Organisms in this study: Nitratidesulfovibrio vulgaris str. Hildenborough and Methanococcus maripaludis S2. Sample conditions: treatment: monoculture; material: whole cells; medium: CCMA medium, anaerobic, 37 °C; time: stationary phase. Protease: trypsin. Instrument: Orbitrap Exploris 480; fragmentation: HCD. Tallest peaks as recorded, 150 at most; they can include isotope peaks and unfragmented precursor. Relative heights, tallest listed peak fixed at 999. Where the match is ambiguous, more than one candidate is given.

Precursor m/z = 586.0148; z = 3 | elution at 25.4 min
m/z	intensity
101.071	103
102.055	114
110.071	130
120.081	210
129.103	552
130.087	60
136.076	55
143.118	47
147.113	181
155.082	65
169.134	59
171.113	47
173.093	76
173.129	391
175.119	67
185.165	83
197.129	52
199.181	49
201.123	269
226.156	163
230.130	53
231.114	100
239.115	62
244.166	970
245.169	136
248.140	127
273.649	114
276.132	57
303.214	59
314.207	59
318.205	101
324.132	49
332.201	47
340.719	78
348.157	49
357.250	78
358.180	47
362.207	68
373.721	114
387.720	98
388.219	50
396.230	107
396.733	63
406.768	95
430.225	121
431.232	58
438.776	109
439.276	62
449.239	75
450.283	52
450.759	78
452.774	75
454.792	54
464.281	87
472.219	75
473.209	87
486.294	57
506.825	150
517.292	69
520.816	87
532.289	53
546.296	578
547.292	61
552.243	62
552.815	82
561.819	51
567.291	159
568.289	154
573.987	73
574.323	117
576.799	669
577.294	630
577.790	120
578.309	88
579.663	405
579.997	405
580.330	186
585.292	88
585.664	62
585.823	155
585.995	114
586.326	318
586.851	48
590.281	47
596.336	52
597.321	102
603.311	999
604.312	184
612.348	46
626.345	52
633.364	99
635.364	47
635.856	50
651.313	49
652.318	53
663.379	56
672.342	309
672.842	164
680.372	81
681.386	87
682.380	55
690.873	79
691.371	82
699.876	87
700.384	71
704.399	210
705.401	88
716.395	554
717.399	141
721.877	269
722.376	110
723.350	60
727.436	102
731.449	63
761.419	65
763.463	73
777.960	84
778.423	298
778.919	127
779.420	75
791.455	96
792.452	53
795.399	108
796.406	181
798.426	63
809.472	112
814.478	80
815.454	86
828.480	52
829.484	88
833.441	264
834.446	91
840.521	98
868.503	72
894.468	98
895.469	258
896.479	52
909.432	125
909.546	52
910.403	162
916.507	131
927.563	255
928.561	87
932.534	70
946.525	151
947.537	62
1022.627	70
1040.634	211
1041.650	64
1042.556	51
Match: VKEKEILSILGPSGTGK
Reliability: weak, 50%
Close rivals: VKEKEILSLLGPSGTGK [weak, 50%]
The I/L forms fit the peaks equally well.
Identified fragments for the first candidate: 147.113 (y1+) | 362.207 (y4+) | 449.239 (y5+) | 546.296 (y6+) | 273.649 (y6++) | 603.311 (y7+) | 716.395 (y8+) | 829.484 (y9+) | 916.507 (y10+) | 727.436 (b6+) | 840.521 (b7+) | 927.563 (b8+) | 464.281 (b8++) | 1040.634 (b9+) | 520.816 (b9++) | 129.103 (y1-H2O+) | 130.087 (y1-NH3+) | 173.093 (y4-NH3++) | 596.336 (b5-H2O+) | 597.321 (b5-NH3+) | 909.546 (b8-H2O+) | 1022.627 (b9-H2O+) | 314.207 (internal ILS) | 102.055 (Imm-E) | 604.312 (y7+ M+1) | 717.399 (y8+ M+1) | 928.561 (b8+ M+1)